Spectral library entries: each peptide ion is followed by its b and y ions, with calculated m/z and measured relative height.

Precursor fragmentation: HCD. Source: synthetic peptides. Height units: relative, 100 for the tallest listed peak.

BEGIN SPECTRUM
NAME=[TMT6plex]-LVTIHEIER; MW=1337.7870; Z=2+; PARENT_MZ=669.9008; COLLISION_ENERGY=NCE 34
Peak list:
mz:175.119 ab:100 (y1)
mz:343.254 ab:90 (b1)
mz:461.782 ab:87 (b6++)
mz:996.547 ab:61 (y8)
mz:397.260 ab:51 (b5++)
mz:656.454 ab:50 (b4)
mz:417.246 ab:49 (y3)
mz:543.370 ab:44 (b3)
mz:897.479 ab:44 (y7)
mz:442.323 ab:40 (b2)
mz:683.347 ab:30 (y5)
mz:1164.683 ab:28 (b8)
mz:922.556 ab:26 (b6)
mz:793.513 ab:24 (b5)
mz:582.845 ab:16 (b8++)
mz:796.431 ab:16 (y6)
mz:518.324 ab:14 (b7++)
mz:1035.640 ab:10 (b7)
mz:304.162 ab:9 (y2)
mz:546.288 ab:9 (y4)
END SPECTRUM

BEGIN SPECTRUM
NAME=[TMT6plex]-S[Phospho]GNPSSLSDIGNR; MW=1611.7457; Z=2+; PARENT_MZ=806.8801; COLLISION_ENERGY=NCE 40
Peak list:
mz:459.267 ab:100 (y4)
mz:175.119 ab:25 (y1)
mz:1045.527 ab:20 (y10)
mz:568.233 ab:12 (b3)
mz:346.183 ab:10 (y3)
mz:397.169 ab:7 (b1)
mz:661.326 ab:7 (y6)
mz:574.294 ab:5 (y5)
mz:861.442 ab:5 (y8)
mz:948.474 ab:5 (y9)
mz:1216.592 ab:5 (y12)
mz:774.410 ab:4 (y7)
mz:289.162 ab:3 (y2)
mz:1154.493 ab:3 (b9)
mz:1324.598 ab:2 (b11)
mz:454.190 ab:1 (b2)
mz:1159.570 ab:1 (y11)
END SPECTRUM

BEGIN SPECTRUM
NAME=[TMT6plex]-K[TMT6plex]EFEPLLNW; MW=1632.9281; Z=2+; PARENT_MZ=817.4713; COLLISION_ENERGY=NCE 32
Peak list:
mz:601.863 ab:100 (b6++)
mz:658.405 ab:76 (b7++)
mz:715.426 ab:63 (b8++)
mz:992.582 ab:49 (b4)
mz:496.794 ab:38 (b4++)
mz:545.321 ab:38 (b5++)
mz:1202.719 ab:28 (b6)
mz:1315.803 ab:23 (b7)
mz:319.140 ab:13 (y2)
mz:642.361 ab:9 (y5)
mz:205.097 ab:8 (y1)
mz:863.539 ab:8 (b3)
mz:1089.635 ab:6 (b5)
mz:432.224 ab:3 (y3)
mz:1429.846 ab:3 (b8)
END SPECTRUM

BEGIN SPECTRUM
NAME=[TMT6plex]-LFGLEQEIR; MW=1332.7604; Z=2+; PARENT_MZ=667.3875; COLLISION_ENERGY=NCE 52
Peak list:
mz:175.119 ab:100 (y1)
mz:288.203 ab:61 (y2)
mz:343.254 ab:56 (b1)
mz:547.344 ab:54 (b3)
mz:490.323 ab:23 (b2)
mz:660.428 ab:18 (b4)
mz:273.156 ab:15 (y4++)
mz:789.471 ab:10 (b5)
mz:545.304 ab:7 (y4)
mz:417.246 ab:3 (y3)
mz:844.452 ab:2 (y7)
mz:917.529 ab:2 (b6)
mz:991.521 ab:2 (y8)
mz:674.347 ab:1 (y5)
END SPECTRUM

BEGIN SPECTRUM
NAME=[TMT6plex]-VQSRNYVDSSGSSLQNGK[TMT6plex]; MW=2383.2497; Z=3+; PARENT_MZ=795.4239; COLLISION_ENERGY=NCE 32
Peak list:
mz:596.320 ab:100 (b8++)
mz:433.297 ab:41 (y2)
mz:547.340 ab:36 (y3)
mz:597.320 ab:32 (y10++)
mz:675.399 ab:25 (y4)
mz:798.894 ab:21 (b13++)
mz:1193.632 ab:18 (y10)
mz:855.436 ab:11 (b14++)
mz:919.466 ab:11 (b15++)
mz:329.239 ab:9 (b1)
mz:376.276 ab:9 (y1)
mz:755.378 ab:9 (b12++)
mz:711.862 ab:7 (b11++)
mz:788.483 ab:7 (y5)
mz:875.515 ab:7 (y6)
mz:350.719 ab:5 (b4++)
mz:407.740 ab:5 (b5++)
mz:457.297 ab:5 (b2)
mz:538.806 ab:5 (b7++)
mz:683.352 ab:5 (b10++)
mz:920.971 ab:5 (y15++)
mz:962.547 ab:5 (y7)
mz:1191.632 ab:5 (b8)
mz:639.836 ab:4 (b9++)
mz:976.487 ab:4 (b16++)
mz:1019.568 ab:4 (y8)
mz:1028.516 ab:4 (y17++)
mz:489.272 ab:2 (b6++)
END SPECTRUM

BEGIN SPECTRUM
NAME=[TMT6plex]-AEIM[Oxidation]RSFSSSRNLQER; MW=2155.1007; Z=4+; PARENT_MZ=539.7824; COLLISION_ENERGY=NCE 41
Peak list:
mz:430.250 ab:100 (b2)
mz:175.119 ab:77 (y1)
mz:655.826 ab:57 (y11++)
mz:659.347 ab:40 (y5)
mz:543.334 ab:39 (b3)
mz:612.310 ab:39 (y10++)
mz:545.304 ab:37 (y4)
mz:538.776 ab:33 (y9++)
mz:432.220 ab:30 (y3)
mz:301.207 ab:28 (b1)
mz:495.260 ab:17 (y8++)
mz:304.162 ab:13 (y2)
mz:451.744 ab:10 (y7++)
mz:661.337 ab:8 (b15+++)
mz:408.228 ab:6 (y6++)
mz:489.587 ab:6 (y12+++)
mz:671.337 ab:4 (b10++)
mz:467.255 ab:2 (b6++)
mz:537.942 ab:2 (b12+++)
mz:584.305 ab:2 (b8++)
mz:423.739 ab:1 (b5++)
mz:499.928 ab:1 (b11+++)
END SPECTRUM

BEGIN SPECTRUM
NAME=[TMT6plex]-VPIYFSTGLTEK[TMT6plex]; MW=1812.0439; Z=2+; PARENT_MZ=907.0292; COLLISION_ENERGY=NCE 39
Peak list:
mz:329.239 ab:100 (b1)
mz:376.276 ab:30 (y1)
mz:606.366 ab:24 (y3)
mz:1484.820 ab:24 (y11)
mz:776.472 ab:23 (y5)
mz:964.551 ab:21 (y7)
mz:1111.620 ab:15 (y8)
mz:505.318 ab:14 (y2)
mz:877.519 ab:14 (y6)
mz:539.375 ab:13 (b3)
mz:1274.683 ab:13 (y9)
mz:702.439 ab:10 (b4)
mz:426.291 ab:8 (b2)
mz:719.450 ab:8 (y4)
mz:849.507 ab:6 (b5)
mz:1094.608 ab:3 (b8)
mz:1387.767 ab:3 (y10)
mz:936.539 ab:2 (b6)
mz:1207.692 ab:2 (b9)
mz:742.914 ab:1 (y11++)
END SPECTRUM

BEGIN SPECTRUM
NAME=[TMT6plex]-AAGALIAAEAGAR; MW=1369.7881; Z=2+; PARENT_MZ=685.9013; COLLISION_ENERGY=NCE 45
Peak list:
mz:613.387 ab:100 (b5)
mz:500.303 ab:78 (b4)
mz:301.207 ab:65 (b1)
mz:175.119 ab:49 (y1)
mz:374.215 ab:48 (y4)
mz:429.266 ab:33 (b3)
mz:726.471 ab:28 (b6)
mz:372.244 ab:24 (b2)
mz:797.508 ab:14 (b7)
mz:645.331 ab:11 (y7)
mz:999.558 ab:8 (y11)
mz:303.178 ab:7 (y3)
mz:246.156 ab:6 (y2)
mz:574.294 ab:6 (y6)
mz:1070.595 ab:6 (y12)
mz:503.257 ab:5 (y5)
mz:758.416 ab:5 (y8)
mz:868.545 ab:5 (b8)
mz:871.500 ab:5 (y9)
END SPECTRUM

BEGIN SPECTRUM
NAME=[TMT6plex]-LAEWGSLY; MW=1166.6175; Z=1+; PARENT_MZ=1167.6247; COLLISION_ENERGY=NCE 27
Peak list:
mz:986.551 ab:100 (b7)
mz:543.334 ab:99 (b3)
mz:873.467 ab:90 (b6)
mz:729.413 ab:68 (b4)
mz:786.435 ab:47 (b5)
mz:414.291 ab:31 (b2)
mz:343.254 ab:26 (b1)
mz:625.298 ab:3 (y5)
mz:825.378 ab:3 (y7)
END SPECTRUM

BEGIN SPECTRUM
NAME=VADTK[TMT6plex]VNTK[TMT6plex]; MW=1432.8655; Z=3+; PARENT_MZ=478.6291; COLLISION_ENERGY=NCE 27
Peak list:
mz:591.366 ab:100 (y3)
mz:632.387 ab:81 (y7++)
mz:477.323 ab:62 (y2)
mz:690.435 ab:44 (y4)
mz:667.906 ab:41 (y8++)
mz:376.276 ab:35 (y1)
mz:171.113 ab:33 (b2)
mz:524.350 ab:30 (y5++)
mz:372.726 ab:29 (b5++)
mz:574.874 ab:29 (y6++)
mz:744.445 ab:17 (b5)
mz:286.140 ab:16 (b3)
mz:422.260 ab:10 (b6++)
mz:387.187 ab:9 (b4)
END SPECTRUM

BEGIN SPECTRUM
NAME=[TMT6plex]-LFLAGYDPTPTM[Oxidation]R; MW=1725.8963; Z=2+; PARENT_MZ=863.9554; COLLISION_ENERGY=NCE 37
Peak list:
mz:1009.556 ab:100 (b7)
mz:490.323 ab:75 (b2)
mz:343.254 ab:70 (b1)
mz:603.407 ab:52 (b3)
mz:674.444 ab:38 (b4)
mz:718.355 ab:35 (y6)
mz:175.119 ab:22 (y1)
mz:731.465 ab:22 (b5)
mz:894.529 ab:12 (b6)
mz:1207.656 ab:8 (b9)
mz:520.255 ab:2 (y4)
END SPECTRUM

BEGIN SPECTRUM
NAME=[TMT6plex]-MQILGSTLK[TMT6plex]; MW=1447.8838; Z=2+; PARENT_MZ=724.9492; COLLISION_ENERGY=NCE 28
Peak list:
mz:489.269 ab:100 (b2)
mz:734.461 ab:97 (y5)
mz:847.545 ab:80 (y6)
mz:602.353 ab:72 (b3)
mz:361.211 ab:67 (b1)
mz:376.276 ab:63 (y1)
mz:715.437 ab:56 (b4)
mz:1088.688 ab:35 (y8)
mz:960.629 ab:30 (y7)
mz:489.360 ab:28 (y2)
mz:590.407 ab:24 (y3)
mz:677.440 ab:24 (y4)
mz:772.459 ab:23 (b5)
mz:859.491 ab:19 (b6)
mz:1073.623 ab:15 (b8)
END SPECTRUM